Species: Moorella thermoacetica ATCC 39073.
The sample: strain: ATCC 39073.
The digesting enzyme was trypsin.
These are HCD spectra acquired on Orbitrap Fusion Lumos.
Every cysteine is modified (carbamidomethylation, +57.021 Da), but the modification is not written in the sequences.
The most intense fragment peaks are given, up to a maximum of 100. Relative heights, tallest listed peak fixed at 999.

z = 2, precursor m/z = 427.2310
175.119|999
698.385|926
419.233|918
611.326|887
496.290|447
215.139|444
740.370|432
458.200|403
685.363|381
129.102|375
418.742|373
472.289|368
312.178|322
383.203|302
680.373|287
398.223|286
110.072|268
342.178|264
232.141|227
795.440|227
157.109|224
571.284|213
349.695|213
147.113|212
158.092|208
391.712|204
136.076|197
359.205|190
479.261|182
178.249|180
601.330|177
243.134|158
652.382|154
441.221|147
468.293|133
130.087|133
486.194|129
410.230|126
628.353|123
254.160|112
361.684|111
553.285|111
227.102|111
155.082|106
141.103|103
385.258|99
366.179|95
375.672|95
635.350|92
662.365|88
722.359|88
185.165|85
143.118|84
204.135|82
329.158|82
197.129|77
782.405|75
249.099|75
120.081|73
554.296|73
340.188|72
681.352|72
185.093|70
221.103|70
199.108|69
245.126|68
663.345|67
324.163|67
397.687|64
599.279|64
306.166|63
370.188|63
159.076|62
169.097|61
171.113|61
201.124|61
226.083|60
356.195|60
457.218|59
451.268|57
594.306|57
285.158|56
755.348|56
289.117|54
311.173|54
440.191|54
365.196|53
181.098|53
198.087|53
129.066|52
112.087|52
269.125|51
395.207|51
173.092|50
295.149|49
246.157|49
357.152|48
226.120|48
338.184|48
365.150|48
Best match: LEGLEHR, 0.99
PTMs: none
Elemental formula: C36H60N12O12
Calculated mass: 852.4454 Da
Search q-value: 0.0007
Observed mass: 852.447 Da
Ion assignments:
m/z 175.119: y1+
m/z 611.326: y5+
m/z 215.139: a2+
m/z 740.370: y6+
m/z 312.178: y2+
m/z 110.072: immonium H
m/z 157.109: y1-H2O+
m/z 158.092: y1-NH3+
m/z 243.134: b2+
m/z 441.221: y3+
m/z 361.684: y6-H2O++
m/z 722.359: y6-H2O+
m/z 306.166: y5++
m/z 594.306: y5-NH3+
m/z 112.087: immonium R-NH3
m/z 295.149: y2-NH3+
Further peaks fit a co-eluting peptide: RPELPSR (2+), giving b2+ 254.160, y3+ 359.205, b3+ 383.203, y4+ 472.289, b4+ 496.290, y5+ 601.330, b6+ 680.373, y6+ 698.385